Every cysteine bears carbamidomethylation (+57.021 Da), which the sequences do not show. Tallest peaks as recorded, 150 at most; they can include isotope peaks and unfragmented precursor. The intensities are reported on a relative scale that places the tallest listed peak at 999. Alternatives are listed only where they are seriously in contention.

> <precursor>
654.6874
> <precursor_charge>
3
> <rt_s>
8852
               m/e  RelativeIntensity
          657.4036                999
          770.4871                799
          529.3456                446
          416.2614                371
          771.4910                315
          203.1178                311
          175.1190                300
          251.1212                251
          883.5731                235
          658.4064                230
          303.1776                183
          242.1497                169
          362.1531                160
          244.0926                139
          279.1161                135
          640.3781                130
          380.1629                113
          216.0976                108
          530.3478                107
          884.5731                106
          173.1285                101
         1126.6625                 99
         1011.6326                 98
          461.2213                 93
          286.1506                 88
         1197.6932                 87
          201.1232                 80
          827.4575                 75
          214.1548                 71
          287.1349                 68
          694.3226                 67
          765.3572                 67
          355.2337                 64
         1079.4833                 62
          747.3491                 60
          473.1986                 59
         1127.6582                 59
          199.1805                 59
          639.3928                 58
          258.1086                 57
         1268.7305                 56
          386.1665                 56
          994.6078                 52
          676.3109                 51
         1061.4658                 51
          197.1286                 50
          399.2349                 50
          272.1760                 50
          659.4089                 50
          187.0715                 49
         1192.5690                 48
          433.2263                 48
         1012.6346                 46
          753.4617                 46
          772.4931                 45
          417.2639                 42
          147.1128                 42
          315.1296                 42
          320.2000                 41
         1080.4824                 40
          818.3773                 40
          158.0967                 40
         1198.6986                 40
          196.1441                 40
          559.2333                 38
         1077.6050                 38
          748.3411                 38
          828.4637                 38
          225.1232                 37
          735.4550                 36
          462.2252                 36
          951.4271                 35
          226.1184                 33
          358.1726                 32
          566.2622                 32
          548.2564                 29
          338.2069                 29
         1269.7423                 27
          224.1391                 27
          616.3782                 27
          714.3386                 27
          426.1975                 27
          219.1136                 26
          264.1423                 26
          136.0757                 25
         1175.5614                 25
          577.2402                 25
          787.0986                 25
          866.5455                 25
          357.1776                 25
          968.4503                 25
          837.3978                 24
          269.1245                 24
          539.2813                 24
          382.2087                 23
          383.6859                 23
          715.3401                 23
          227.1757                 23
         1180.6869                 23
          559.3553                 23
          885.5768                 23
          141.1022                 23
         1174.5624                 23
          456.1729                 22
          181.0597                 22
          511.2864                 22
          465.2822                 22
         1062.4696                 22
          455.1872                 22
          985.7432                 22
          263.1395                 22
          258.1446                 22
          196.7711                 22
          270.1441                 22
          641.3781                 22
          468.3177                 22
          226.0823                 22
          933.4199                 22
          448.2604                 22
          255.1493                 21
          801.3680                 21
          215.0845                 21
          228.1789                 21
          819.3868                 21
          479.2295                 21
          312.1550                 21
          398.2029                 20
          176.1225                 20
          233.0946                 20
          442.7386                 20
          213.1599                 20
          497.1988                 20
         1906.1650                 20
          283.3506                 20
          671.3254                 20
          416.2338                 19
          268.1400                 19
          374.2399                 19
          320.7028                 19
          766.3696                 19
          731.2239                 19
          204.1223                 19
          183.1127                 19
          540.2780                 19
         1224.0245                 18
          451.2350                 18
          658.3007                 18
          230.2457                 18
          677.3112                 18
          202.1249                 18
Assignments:
175.1190  y1
303.1776  y2
416.2614  y3
529.3456  y4
657.4036  y5
770.4871  y6
883.5731  y7
1011.6326  y8
1126.6625  y9
1197.6932  y10
1268.7305  y11
279.1161  b2
380.1629  b3
479.2295  b4
566.2622  b5
694.3226  b6
765.3572  b7
951.4271  b9
1079.4833  b10
1192.5690  b11
286.1506  y2-NH3
399.2349  y3-NH3
640.3781  y5-NH3
753.4617  y6-NH3
866.5455  y7-NH3
994.6078  y8-NH3
362.1531  b3-H2O
461.2213  b4-H2O
548.2564  b5-H2O
676.3109  b6-H2O
747.3491  b7-H2O
933.4199  b9-H2O
1061.4658  b10-H2O
1174.5624  b11-H2O
251.1212  a2
451.2350  a4
173.1285  int. TV-CO
183.1127  int. TV-H2O
187.0715  int. AD
199.1805  int. LI-CO
201.1232  int. TV
214.1548  int. QL-CO
215.0845  int. MT-H2O
216.0976  int. SQ
227.1757  int. LI
233.0946  int. MT
242.1497  int. QL
244.0926  int. DQ
258.1086  int. AAD
269.1245  int. SQA-H2O
287.1349  int. SQA
315.1296  int. ADQ
355.2337  int. QLI
357.1776  int. DQL
358.1726  int. SQAA
386.1665  int. QAAD
468.3177  int. LIQI
176.1225  y1 isotope
202.1249  int. TV isotope
417.2639  y3 isotope
462.2252  b4-H2O isotope
530.3478  y4 isotope
641.3781  y5-NH3 isotope
658.4064  y5 isotope
659.4089  y5 2nd isotope
677.3112  b6-H2O isotope
771.4910  y6 isotope
772.4931  y6 2nd isotope
884.5731  y7 isotope
885.5768  y7 2nd isotope
1012.6346  y8 isotope
1062.4696  b10-H2O isotope
1080.4824  b10 isotope
1127.6582  y9 isotope
1175.5614  b11-H2O isotope
1198.6986  y10 isotope
1269.7423  y11 isotope
Peptide matches:
  FMTVSQAADQLIQIIQR: 99%
PTMs: none | Chemical formula: C86H144N24O26S | Theoretical neutral mass: 1961.0404 Da | Mass error: -0.0 ppm | Intensity explained: 78% | Backbone bonds with an ion: 15 of 16 | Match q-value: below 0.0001 | Organism: Dicentrarchus labrax | Measured neutral mass: 1961.040 Da

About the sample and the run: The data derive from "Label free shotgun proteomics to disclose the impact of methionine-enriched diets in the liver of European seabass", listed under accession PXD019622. organism=Dicentrarchus labrax. Recorded for this sample: material: liver; time: 85 days of feeding. Proteins were subjected to digestion with trypsin. These spectra were measured on Q Exactive.